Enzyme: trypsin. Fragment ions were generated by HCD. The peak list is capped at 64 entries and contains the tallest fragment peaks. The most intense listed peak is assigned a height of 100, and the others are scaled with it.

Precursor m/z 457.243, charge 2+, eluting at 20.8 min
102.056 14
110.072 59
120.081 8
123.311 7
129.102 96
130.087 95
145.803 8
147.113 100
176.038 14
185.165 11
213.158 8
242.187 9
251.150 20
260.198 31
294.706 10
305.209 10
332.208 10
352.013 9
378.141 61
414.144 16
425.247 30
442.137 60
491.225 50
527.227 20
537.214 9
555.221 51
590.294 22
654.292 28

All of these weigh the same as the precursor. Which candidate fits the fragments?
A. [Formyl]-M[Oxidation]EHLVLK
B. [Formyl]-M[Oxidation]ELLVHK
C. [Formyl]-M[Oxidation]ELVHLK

A - [Formyl]-M[Oxidation]EHLVLK. Counting the matched b and y ions gives 7 for A, 3 for B and 5 for C.

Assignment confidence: 90%
Annotated peaks: y1 147.113 | y2 260.198 | y5++ 305.209 | b1 176.038 | b3 442.137 | b4 555.221 | b5 654.292 | y1-H2O 129.102 | y1-NH3 130.087 | y2-H2O 242.187 | b3-CH4SO 378.141 | b4-CH4SO 491.225 | b4-H2O 537.214 | b5-CH4SO 590.294 | a3 414.144 | a4 527.227 | prec-CH4SO++ 425.247 | internal-LV-CO 185.165 | internal-LV 213.158 | internal-HL 251.150 | imm(E) 102.056 | imm(H) 110.072